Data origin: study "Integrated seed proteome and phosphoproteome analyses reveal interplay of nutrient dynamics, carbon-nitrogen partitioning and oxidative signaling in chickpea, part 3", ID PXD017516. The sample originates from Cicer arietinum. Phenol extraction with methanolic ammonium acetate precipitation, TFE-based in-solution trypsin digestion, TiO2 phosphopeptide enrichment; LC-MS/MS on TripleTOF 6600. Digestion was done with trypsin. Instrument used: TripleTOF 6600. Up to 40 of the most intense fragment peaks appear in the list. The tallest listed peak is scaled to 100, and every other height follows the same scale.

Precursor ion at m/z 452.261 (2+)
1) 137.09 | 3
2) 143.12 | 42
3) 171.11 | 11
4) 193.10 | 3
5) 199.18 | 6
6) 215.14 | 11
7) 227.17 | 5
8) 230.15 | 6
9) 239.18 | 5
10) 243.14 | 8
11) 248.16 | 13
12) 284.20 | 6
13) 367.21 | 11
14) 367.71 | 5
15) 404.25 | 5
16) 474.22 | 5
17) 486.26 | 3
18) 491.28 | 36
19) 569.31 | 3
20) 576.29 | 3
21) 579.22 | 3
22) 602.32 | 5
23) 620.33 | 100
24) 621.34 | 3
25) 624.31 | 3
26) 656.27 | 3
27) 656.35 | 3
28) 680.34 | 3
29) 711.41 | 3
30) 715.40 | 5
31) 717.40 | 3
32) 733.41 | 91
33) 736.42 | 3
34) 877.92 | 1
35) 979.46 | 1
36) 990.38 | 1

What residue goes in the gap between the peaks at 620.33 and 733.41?
The step is 113.08; leucine or isoleucine (L/I) has residue mass 113.08 and matches it.

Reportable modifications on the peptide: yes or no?
Nope.

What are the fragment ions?
248.16 (y_2 +TK), 404.25 (y_4 +GV), 491.28 (y_5 +S), 620.33 (y_6 +E), 733.41 (y_7 +I), 367.21 (y_7++), 171.11 (b_2 +GL), 284.20 (b_3 +I), 230.15 (y_2-H2O), 602.32 (y_6-H2O), 715.40 (y_7-H2O), 143.12 (a_2), 199.18 (int. LI-CO), 215.14 (int. IE-CO), 227.17 (int. LI), 243.14 (int. IE)

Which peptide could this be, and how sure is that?
1. GLIESGVTK: high, 99%

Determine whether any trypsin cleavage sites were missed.
The peptide contains none.

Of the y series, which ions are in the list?
y2, y4, y5, y6 and y7.

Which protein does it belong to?
1-aminocyclopropane-1-carboxylate oxidase homolog 1-like (LOC101512278, A0A1S2Z1X3), residues 36 to 44.

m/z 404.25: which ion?
The peak at m/z 404.25 comes from y_4, that is, the last 4 residues (GVTK), charge 1+.